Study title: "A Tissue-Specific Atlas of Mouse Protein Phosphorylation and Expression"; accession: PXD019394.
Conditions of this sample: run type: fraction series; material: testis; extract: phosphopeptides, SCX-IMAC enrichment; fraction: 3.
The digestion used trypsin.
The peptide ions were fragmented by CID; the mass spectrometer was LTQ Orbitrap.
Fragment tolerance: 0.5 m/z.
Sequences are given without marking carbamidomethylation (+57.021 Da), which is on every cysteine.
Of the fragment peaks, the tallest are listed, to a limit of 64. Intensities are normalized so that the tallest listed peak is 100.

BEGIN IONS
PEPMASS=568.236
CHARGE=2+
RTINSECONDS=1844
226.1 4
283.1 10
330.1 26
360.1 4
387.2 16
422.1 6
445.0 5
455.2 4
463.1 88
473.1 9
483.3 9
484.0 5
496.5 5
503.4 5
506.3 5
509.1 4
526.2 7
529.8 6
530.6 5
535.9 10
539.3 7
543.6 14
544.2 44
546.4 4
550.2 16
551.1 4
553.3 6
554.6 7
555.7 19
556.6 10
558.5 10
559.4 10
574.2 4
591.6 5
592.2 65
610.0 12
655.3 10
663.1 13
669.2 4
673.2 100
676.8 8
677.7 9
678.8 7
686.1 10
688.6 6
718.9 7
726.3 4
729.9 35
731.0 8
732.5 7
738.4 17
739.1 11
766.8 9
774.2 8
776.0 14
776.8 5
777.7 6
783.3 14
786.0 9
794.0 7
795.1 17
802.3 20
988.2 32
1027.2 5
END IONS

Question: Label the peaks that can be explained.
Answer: 463.1: y4; 592.2: y5 +E; 663.1: y6 +A; 776.0: y7 +L; 360.1: b3 +ETE; 473.1: b4 +L; 544.2: b5 +A; 673.2: b6 +E; 802.3: b7 +E; 988.2: b9 +GE; 574.2: y5-H2O; 455.2: b4-H2O; 526.2: b5-H2O; 655.3: b6-H2O; 559.4: precursor-H2O++

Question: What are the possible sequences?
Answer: ETELAEEGEE
Probability: 99%

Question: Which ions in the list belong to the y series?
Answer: y4, y5, y6 and y7.